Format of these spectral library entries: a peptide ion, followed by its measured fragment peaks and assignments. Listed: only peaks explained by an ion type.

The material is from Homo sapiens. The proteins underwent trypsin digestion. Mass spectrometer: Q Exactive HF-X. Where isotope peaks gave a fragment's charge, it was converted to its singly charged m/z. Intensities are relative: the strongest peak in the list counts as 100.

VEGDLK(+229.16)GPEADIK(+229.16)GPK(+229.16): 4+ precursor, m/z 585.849
102.0549	11	imm(E)
201.1234	49	a2
229.1185	24	b2
230.1704	100	whole tag
376.2759	32	y1
473.3316	21	y2
530.3500	26	y3
643.3987	16	internal GDLK(+229.16)
887.6072	23	y4
1000.6922	80	y5
1186.7577	40	y7
1297.7903	17	y8-H2O
1315.8004	22	y8
1412.8514	41	y9
1469.8754	62	y10
1827.1320	42	y11
1940.2157	36	y12
2112.2651	78	y14
2223.2954	10	y15-H2O
2241.3076	42	y15
Probability: 99%

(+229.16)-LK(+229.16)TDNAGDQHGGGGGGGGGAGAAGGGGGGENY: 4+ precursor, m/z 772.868
110.0712	7	imm(H)
136.0757	12	imm(Y)
182.0813	4	y1
187.0714	4	internal GE
229.0930	3	internal GGGG
230.1703	7	whole tag
244.0927	4	internal DQ
279.0979	4	y2-NH3
296.1243	6	y2
532.6229	3	b11 3+
916.5867	12	b4
1273.7164	34	b8
1373.7780	3	a9
1401.7736	22	b9
1510.8387	4	a10
1538.8322	8	b10
1595.8529	5	b11
1709.9000	6	b13
1766.9161	7	b14
1823.9410	5	b15
1937.9832	14	b17
1976.9866	2	b18-H2O
1995.0033	26	b18
2024.0288	6	a19
2034.0103	5	b19-H2O
2052.0266	96	b19
2095.0674	19	a20
2123.0640	44	b20
2152.0925	6	a21
2162.0725	10	b21-H2O
2180.0864	100	b21
2223.1245	5	a22
2251.1208	29	b22
2322.1602	3	b23
Probability: 99%

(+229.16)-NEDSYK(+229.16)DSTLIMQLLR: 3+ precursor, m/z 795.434
101.0710	5	imm(Q)
104.0528	5	imm(M)
136.0758	8	imm(Y)
175.1191	28	y1
230.1705	62	whole tag
344.2131	8	b1
473.2559	5	b2
588.2833	16	b3
1074.6370	16	y9
1189.6650	5	y10
1310.6642	17	b7
1480.7325	5	b9-H2O
1498.7451	10	b9
1583.8347	5	a10
1611.8293	21	b10
1724.9135	17	b11
1797.0156	14	y13
1855.9531	8	b12
1984.0133	8	b13
2384.2998	100	p
Probability: 99%